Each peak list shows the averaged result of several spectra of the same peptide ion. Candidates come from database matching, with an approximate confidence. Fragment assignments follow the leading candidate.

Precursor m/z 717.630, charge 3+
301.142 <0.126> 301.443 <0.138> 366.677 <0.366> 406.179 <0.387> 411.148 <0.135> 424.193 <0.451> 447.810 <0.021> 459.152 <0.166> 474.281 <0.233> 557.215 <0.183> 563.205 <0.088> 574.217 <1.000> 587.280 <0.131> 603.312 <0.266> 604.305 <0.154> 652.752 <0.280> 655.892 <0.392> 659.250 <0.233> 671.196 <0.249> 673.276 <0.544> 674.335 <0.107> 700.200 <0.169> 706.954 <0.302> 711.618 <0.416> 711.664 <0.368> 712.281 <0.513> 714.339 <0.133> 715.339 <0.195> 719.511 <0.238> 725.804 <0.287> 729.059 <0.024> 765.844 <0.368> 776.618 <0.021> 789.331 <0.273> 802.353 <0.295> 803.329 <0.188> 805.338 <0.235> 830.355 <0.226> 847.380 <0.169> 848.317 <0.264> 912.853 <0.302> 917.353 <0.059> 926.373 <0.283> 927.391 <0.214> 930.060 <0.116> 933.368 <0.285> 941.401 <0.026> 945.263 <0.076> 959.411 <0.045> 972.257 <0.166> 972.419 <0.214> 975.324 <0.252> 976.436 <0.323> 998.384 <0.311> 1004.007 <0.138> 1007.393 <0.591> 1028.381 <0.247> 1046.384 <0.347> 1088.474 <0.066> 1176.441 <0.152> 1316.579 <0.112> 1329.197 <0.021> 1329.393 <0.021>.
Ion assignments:
y(4)	474.281
y(5)	603.312
y(6)++	366.677
y(7)	847.380
y(7)++	424.193
y(8)	976.436
y(13)++	789.331
y(17)++	1007.393
b(5)	574.217
b(6)	673.276
b(7)	802.353
b(8)	917.353
b(9)	1046.384
b(11)++	652.752
y(6)-H2O	714.339
y(6)-NH3	715.339
y(7)-NH3	830.355
y(8)-NH3	959.411
y(9)-NH3	1088.474
y(17)-H2O++	998.384
b(9)-H2O	1028.381
precursor-H2O+++	711.618
Match: HYGTDVEDEEEDEEGNKR (prob. 99%)
Mods: none
Share of listed intensity explained: 47%
Cleavages seen: 11 of 17
Stretches of unproven order: Y2-D5, G15-R18

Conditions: The sample was taken from Zea mays. Fragmentation | CID.